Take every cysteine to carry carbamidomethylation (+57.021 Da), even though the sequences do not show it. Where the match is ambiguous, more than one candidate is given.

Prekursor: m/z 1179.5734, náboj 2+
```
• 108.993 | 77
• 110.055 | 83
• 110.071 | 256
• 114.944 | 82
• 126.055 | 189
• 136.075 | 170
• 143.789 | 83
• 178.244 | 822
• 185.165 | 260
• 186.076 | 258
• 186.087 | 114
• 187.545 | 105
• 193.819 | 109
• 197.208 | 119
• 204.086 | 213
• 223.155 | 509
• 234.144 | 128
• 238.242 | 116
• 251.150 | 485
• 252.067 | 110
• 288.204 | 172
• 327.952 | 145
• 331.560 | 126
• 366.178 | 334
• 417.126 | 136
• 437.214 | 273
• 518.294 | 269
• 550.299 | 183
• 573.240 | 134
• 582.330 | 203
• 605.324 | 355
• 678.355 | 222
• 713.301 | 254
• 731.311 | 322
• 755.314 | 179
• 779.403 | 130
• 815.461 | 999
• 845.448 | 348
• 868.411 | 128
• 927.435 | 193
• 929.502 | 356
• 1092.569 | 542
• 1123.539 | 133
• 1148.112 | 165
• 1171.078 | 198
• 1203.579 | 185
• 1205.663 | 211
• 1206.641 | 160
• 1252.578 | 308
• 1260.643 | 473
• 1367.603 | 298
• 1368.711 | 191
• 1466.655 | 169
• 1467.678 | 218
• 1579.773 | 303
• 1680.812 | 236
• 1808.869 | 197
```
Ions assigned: 288.204 (y2 +LR); 845.448 (y8); 1123.539 (y10 +YD); 1252.578 (y11 +E); 1367.603 (y12 +D); 1579.773 (y14 +LV); 1680.812 (y15 +T); 1808.869 (y16 +Q); 251.150 (b2 +HL); 366.178 (b3 +D); 437.214 (b4 +A); 550.299 (b5 +L); 678.355 (b6 +Q); 779.403 (b7 +T); 223.155 (a2); 1171.078 (prec-NH3²⁺); 110.071 (imm H); 136.075 (imm Y)
Peptide matches:
1) HLDALQTLVDEYDLSGNGELR (high)
Molecular formula: C101H160N28O37
Calculated mass: 2357.1499 Da
Explained intensity: 35%
Backbone bonds with an ion: 11 of 20
Neutral mass: 2357.132 Da
Residues the ladder does not order: H1-L2, L8-V9, Y12-D13, L14-E19, L20-R21

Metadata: This sample is of Prevotella intermedia ATCC 25611 = DSM 20706 origin. Experimental condition: strain: ATCC 25611. enzyme=trypsin. Source instrument: Orbitrap Fusion Lumos.